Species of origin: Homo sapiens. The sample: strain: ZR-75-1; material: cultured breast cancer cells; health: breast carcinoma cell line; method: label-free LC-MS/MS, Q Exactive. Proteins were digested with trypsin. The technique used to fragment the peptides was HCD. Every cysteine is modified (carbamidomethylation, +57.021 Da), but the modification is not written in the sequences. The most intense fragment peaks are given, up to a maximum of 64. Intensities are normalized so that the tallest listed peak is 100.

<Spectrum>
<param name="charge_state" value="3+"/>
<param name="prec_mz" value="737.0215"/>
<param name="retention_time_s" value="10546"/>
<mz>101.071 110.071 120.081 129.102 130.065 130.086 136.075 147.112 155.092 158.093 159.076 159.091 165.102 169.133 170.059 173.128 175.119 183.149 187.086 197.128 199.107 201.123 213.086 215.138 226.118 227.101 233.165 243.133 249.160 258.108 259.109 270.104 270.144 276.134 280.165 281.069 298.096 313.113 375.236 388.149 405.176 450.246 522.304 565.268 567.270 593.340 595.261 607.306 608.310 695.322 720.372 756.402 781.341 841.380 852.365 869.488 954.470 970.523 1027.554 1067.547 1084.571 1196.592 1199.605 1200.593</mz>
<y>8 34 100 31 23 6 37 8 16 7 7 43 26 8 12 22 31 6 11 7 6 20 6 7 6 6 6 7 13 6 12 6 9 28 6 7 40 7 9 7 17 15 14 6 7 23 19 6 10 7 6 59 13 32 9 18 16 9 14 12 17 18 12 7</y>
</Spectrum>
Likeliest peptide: HCPSLWAGTN[+0.9840]GGTIYAFSLR (confident)
Modified residues: deamidation on N10 | Elemental formula: C99H145N27O29S | Theoretical neutral mass: 2208.0422 Da | Precursor mass error: +0.2 ppm | Explained intensity: 57% | Bond coverage: 13 of 19 | Source protein: LLGL scribble cell polarity complex component 2 (LLGL2, Q6P1M3) | Location: 729-748 | Measured neutral mass: 2208.043 Da | Residues the ladder does not order: H1-C2, P3-L5, A7-T9, S18-L19
Marked peaks: immonium F at 120.081 | y6 at 756.402 | immonium W at 159.091 | b2 at 298.096 | immonium Y at 136.075 | immonium H at 110.071 | y1 at 175.119 | y5 at 593.340 | int. SL-CO at 173.128 | int. SL at 201.123 | b5 at 595.261 | y7 at 869.488 | y10 at 1084.571 | y4 at 522.304 | y9 at 1027.554 | b6 at 781.341 | y11 at 1199.605 | y10-NH3 at 1067.547 | y8 at 970.523 | y3 at 375.236 | a5 at 567.270 | int. GT at 159.076 | int. TI-H2O at 197.128 | y1-NH3 at 158.093 | int. TI at 215.138 | a2 at 270.104